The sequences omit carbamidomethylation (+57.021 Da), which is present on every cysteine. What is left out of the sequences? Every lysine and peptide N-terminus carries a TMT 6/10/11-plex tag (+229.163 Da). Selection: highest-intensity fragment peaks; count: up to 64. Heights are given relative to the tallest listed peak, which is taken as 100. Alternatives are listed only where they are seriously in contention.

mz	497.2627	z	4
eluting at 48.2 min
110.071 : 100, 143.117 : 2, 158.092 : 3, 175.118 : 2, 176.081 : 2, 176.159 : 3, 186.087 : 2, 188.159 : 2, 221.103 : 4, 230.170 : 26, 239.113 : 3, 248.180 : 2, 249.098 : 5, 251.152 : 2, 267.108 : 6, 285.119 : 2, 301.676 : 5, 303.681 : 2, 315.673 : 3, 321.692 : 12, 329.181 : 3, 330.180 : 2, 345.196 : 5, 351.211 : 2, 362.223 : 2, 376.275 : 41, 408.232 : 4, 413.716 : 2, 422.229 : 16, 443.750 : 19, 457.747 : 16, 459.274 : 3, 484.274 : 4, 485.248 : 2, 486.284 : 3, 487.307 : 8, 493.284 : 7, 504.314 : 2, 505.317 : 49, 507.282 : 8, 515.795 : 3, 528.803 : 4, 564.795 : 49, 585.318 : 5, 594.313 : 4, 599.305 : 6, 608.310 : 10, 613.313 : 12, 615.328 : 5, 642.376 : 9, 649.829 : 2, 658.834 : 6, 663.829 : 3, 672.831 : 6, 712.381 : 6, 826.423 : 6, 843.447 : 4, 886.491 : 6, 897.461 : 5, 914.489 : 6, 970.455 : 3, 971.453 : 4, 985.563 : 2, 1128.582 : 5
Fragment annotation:
y1 +K: 376.28
y2 +E: 505.32
y3 +H: 642.38
y3(2+): 321.69
b1 +D: 345.20
b2(2+) +R: 251.15
b3(2+) +E: 315.67
b5 +VN: 843.45
b5(2+): 422.23
b6 +A: 914.49
b6(2+): 457.75
b7(2+) +V: 507.28
b8 +D: 1128.58
b8(2+): 564.80
b9(2+) +S: 608.31
b10(2+) +E: 672.83
y2-H2O: 487.31
b2-NH3: 484.27
b3-NH3: 613.31
b4-NH3: 712.38
b5-NH3: 826.42
b5-NH3(2+): 413.72
b6-NH3: 897.46
b9-H2O(2+): 599.31
b10-H2O(2+): 663.83
a6: 886.49
int(NA-CO): 158.09
int(NA): 186.09
int(EH-CO): 239.11
int(EH-H2O): 249.10
int(EH): 267.11
immonium H: 110.07
cleaved tag: 230.17
Candidate: DREVNAVDSEHEK 0.99
Chemical formula: C77[13C]8H138N22[15N]2O30
Precursor error: -0.1 ppm
Residues whose order the peaks leave open: V4-N5

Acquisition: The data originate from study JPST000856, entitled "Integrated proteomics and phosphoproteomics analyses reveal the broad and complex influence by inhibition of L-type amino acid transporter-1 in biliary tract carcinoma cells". In terms of species, the sample is from Homo sapiens. Sample conditions: strain: KKU-100; material: biliary tract cancer cells; extract: whole proteome. The proteins had been digested by trypsin. Analysis was carried out on Q Exactive.